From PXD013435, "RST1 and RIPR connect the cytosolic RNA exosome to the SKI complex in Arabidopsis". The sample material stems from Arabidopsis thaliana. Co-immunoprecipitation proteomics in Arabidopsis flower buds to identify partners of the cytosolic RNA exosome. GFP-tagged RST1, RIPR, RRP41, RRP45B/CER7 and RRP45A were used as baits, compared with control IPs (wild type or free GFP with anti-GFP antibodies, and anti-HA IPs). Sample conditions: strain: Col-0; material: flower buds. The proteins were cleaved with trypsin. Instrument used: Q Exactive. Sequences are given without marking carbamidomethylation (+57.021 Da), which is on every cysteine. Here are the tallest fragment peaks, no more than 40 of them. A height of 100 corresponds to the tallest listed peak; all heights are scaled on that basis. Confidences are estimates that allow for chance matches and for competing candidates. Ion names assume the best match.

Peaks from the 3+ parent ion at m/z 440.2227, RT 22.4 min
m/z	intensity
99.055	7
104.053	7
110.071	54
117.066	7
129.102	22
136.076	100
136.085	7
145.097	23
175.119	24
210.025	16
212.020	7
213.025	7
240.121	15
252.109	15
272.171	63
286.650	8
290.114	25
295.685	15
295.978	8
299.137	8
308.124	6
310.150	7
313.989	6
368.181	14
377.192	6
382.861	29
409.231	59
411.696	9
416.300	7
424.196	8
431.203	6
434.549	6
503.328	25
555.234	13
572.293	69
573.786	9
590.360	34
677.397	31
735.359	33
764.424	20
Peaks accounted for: 104.05 [imm M], 110.07 [imm H], 129.10 [y1-H2O], 145.10 [a2], 295.69 [y5++], 310.15 [b3], 382.86 [y10+++], 416.30 [y3], 424.20 [b4], 434.55 [parent-NH3+++], 503.33 [y4], 555.23 [b5], 573.79 [y10++], 590.36 [y5], 677.40 [y6], 764.42 [y7]
Likeliest peptide: TAHNMSSSSLRK
Posterior probability: 0.99
Alternatives: none
Mods: none
Precursor error: +0.3 ppm
Intensity explained: 37%
Bonds covered: 8 of 11
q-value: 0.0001
Likely also present: GSYYHPR, 2+, precursor 440.21. Ions: 175.12 [y1], 272.17 [y2], 308.12 [b3], 409.23 [y3], 572.29 [y4], 735.36 [y5]